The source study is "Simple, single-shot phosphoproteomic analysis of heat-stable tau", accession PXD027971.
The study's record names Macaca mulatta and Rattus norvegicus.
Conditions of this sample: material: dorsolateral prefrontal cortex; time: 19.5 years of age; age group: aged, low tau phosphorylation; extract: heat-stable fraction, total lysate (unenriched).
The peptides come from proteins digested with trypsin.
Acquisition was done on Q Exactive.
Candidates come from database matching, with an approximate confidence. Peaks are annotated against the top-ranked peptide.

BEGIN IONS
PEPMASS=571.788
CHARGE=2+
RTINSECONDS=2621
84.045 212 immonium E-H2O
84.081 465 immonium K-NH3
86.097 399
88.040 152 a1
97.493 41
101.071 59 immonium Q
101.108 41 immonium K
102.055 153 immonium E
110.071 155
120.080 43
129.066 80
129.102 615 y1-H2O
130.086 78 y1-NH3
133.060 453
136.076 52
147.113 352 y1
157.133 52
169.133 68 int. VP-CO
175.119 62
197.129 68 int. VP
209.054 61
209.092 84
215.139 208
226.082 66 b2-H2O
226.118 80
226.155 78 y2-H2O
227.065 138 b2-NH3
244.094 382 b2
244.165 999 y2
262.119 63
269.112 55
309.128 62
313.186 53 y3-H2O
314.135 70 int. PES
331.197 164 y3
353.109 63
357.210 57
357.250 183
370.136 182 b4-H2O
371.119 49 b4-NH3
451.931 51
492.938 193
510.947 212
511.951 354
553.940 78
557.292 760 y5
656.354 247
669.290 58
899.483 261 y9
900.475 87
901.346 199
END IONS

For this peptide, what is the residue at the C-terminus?
It is lysine (K).

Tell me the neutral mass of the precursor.
With 1.00728 as the proton mass, (m/z − 1.00728) × 2 = 1141.561 Da.

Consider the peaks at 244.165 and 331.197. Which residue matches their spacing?
That is a gap of 87.032, so it matches serine (S) (residue mass 87.032).

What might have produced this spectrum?
DQGSVVPESPK [very high]

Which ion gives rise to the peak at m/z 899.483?
That peak, m/z 899.483, is y9: the last 9 residues (GSVVPESPK), charge 1+.

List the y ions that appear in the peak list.
y1, y2, y3, y5 and y9.

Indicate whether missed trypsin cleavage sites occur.
No missed cleavages.